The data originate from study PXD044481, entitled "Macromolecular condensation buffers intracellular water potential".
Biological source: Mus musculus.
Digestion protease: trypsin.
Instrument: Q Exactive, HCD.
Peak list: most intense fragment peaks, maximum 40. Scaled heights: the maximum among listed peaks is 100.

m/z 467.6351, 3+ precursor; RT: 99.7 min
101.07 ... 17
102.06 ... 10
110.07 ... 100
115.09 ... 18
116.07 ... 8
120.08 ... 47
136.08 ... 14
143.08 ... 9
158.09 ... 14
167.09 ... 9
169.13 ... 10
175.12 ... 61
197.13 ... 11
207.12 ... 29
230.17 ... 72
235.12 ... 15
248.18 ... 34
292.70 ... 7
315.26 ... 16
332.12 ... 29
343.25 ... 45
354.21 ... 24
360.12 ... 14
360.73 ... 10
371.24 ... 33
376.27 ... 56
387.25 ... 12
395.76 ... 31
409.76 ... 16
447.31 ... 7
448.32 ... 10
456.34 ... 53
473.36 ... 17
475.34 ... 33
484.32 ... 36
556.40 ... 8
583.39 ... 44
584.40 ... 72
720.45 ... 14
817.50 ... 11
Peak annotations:
175.12	y1
371.24	y3
484.32	y4
583.39	y5
720.45	y6
360.73	y6++
817.50	y7
343.25	b1
456.34	b2
584.40	b3
409.76	b5++
158.09	y1-NH3
354.21	y3-NH3
315.26	a1
556.40	a3
169.13	int PV-CO
197.13	int PV
207.12	int PH-CO
235.12	int PH
101.07	imm Q
110.07	imm H
230.17	cleaved tag
Peptide call: [TMT6plex]-ILQPHVIPVR (near certain, 99%)
Mass error: -2.3 ppm; Backbone bonds with an ion: 8 of 9; From protein: Intermembrane lipid transfer protein VPS13A (Vps13a, Q5H8C4); Order not fixed by the main ion series: P8-V9